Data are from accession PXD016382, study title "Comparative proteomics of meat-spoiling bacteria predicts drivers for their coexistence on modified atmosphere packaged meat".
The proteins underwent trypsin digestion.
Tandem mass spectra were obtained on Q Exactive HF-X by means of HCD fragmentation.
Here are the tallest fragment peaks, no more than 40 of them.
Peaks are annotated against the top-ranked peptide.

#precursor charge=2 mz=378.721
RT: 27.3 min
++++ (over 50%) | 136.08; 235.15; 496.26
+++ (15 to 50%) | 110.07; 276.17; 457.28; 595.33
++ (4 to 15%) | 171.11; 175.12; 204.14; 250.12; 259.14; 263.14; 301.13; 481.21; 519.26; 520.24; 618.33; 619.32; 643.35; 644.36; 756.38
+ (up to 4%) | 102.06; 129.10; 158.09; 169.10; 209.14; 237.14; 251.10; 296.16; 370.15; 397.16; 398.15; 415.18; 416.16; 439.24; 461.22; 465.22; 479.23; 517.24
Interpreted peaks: 204.14 (y2 +GK) | 457.28 (y5 +PGV) | 643.35 (y7 +GE) | 171.11 (b2 +IG) | 129.10 (y1-H2O) | 102.06 (immonium E)
Best hit: IGEPGVGK
Est. probability: 0.50
Precursor neutral mass: 755.427 Da